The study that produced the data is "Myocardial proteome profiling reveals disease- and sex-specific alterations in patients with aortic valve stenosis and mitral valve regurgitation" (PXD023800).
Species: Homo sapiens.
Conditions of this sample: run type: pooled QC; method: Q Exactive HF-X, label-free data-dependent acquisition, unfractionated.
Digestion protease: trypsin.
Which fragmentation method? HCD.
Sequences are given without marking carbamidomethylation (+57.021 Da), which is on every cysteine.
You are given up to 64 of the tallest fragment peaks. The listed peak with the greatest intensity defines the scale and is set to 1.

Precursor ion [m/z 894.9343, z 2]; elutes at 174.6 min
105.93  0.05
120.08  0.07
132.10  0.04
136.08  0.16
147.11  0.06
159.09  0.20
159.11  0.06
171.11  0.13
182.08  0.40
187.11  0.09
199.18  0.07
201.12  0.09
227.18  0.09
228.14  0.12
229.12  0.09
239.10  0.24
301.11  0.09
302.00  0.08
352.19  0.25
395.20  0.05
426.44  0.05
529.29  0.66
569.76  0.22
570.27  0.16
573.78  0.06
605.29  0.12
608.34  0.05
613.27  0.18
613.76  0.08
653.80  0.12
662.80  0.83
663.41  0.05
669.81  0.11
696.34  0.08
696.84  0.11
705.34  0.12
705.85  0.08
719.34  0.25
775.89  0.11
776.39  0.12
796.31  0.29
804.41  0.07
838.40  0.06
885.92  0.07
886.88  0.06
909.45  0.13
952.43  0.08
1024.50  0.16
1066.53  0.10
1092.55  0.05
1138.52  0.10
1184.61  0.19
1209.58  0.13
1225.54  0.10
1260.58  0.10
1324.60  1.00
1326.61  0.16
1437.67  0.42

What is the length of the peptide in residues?
A total of 17 residues.

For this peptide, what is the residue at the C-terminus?
Tyrosine, i.e. Y.

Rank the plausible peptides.
VSWRPPADDGGADILGY (confidence 99%)

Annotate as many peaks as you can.
136.08: immonium Y, 159.09: immonium W, 159.11: a2, 171.11: internal LG, 182.08: y1, 187.11: b2, 199.18: internal IL-CO, 201.12: internal DI-CO, 227.18: internal IL, 229.12: internal DI, 239.10: y2, 301.11: internal DGGA, 352.19: y3, 529.29: b4, 569.76: b11(2+), 605.29: b12(2+), 653.80: b13-H2O(2+), 662.80: b13(2+), 719.34: b14(2+), 775.89: b15(2+), 776.39: b15(2+) isotope, 804.41: b16(2+), 885.92: precursor-H2O(2+), 909.45: b8, 1024.50: b9, 1138.52: b11, 1209.58: b12, 1260.58: y13, 1324.60: b13, 1437.67: b14